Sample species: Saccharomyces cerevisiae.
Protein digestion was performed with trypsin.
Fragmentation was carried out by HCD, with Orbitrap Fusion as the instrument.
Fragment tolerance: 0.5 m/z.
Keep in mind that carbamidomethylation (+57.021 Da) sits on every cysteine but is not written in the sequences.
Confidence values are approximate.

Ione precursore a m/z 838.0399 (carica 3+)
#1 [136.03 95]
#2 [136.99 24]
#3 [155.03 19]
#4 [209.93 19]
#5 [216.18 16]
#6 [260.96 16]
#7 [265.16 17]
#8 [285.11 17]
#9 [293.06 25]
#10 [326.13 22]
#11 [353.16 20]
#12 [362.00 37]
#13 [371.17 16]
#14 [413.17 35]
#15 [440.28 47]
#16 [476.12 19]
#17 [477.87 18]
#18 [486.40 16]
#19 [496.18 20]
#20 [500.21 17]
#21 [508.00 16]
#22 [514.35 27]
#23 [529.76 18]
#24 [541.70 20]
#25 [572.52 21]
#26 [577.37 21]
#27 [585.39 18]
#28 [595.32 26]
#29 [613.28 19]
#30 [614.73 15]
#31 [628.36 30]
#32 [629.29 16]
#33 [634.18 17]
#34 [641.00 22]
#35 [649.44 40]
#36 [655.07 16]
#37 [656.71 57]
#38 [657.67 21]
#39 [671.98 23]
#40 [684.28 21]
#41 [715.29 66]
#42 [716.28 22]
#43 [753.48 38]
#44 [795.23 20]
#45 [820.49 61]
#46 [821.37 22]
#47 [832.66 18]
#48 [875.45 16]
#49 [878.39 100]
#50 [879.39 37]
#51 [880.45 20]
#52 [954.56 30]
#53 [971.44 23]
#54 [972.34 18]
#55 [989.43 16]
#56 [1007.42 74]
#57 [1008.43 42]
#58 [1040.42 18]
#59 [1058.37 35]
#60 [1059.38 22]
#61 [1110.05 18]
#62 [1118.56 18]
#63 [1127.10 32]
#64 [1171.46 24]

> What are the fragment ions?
[(155.03, "y1"), (326.13, "y3"), (413.17, "y4"), (514.35, "y5"), (628.36, "y6"), (715.29, "y7"), (878.39, "y8"), (1007.42, "y9"), (1127.10, "y20(2+)"), (971.44, "b9"), (486.40, "b9(2+)"), (1058.37, "b10"), (529.76, "b10(2+)"), (1171.46, "b11"), (614.73, "b12(2+)"), (671.98, "b13(2+)"), (753.48, "b14(2+)"), (496.18, "y5-H2O"), (989.43, "y9-H2O"), (371.17, "b4-H2O"), (1040.42, "b10-H2O"), (577.37, "b11-H2O(2+)"), (136.03, "Imm-Y"), (629.29, "y6 iso1"), (716.28, "y7 iso1"), (879.39, "y8 iso1"), (972.34, "b9 iso1"), (1008.43, "y9 iso1"), (1059.38, "b10 iso1")]

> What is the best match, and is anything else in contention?
AGMETAR[+10.0083]DESLGNYEYSNTSGNK[+8.0142], near certain, 99%